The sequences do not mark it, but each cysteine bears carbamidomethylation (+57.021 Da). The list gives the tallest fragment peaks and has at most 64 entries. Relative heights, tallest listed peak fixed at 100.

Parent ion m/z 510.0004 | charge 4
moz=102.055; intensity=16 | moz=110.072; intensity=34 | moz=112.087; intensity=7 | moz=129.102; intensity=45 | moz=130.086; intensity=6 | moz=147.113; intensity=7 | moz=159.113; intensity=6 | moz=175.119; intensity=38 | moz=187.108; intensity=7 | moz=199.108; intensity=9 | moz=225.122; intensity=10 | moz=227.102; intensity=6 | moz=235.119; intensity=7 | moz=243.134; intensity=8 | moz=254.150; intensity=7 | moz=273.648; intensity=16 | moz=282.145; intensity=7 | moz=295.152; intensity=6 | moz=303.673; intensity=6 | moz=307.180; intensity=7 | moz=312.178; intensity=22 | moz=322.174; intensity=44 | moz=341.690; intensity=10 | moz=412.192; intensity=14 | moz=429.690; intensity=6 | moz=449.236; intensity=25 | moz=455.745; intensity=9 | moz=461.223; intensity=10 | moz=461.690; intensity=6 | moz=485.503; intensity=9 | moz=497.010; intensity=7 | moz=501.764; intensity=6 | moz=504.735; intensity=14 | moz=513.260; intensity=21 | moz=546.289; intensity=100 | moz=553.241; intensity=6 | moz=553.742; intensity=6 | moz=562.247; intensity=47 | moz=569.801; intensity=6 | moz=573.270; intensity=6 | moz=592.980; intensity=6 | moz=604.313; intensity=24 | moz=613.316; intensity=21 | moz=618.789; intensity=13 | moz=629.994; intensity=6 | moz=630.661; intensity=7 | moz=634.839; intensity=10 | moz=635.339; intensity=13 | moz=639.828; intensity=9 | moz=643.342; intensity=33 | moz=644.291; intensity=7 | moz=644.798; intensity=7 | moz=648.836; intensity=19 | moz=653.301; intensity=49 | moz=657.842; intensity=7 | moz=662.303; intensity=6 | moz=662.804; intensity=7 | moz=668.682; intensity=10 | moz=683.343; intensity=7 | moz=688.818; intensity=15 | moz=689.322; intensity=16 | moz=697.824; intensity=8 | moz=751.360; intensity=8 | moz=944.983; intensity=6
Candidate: AGATRRS[Phospho]LDDLSAPPHHR
Assignment confidence: medium
Alternative assignments: AGAT[Phospho]RRSLDDLSAPPHHR (very low)
The fragments leave the site open.
Source protein: Coiled-coil domain-containing protein 85C (CCDC85C, A6NKD9) | Protein's organism: Homo sapiens | Neutral mass: 2035.972 Da
Peak assignments (first sequence): 110.072 -> H immonium, 112.087 -> R-NH3 immonium, 175.119 -> y1, 225.122 -> y3 2+, 235.119 -> internal PH, 273.648 -> y4 2+, 295.152 -> y2-NH3, 307.180 -> b6 2+, 312.178 -> y2, 322.174 -> y5 2+, 341.690 -> b7-H3PO4 2+, 449.236 -> y3, 455.745 -> b9-H3PO4 2+, 485.503 -> precursor-H3PO4 4+, 504.735 -> b9 2+, 513.260 -> b10-H3PO4 2+, 546.289 -> y4, 553.241 -> b10-H2O 2+, 553.742 -> b10-H2O 2+ M+1, 562.247 -> b10 2+, 569.801 -> b11-H3PO4 2+, 618.789 -> b11 2+, 643.342 -> y5, 648.836 -> b13-H3PO4 2+, 653.301 -> b12-H2O 2+, 662.303 -> b12 2+, 662.804 -> b12 2+ M+1, 688.818 -> b13-H2O 2+, 689.322 -> b13-H2O 2+ M+1, 697.824 -> b13 2+

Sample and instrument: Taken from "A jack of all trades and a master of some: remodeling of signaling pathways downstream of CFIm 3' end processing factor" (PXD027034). The analysed material came from Homo sapiens. The sample: material: cultured cells (cell line). Spectra were acquired on Q Exactive HF.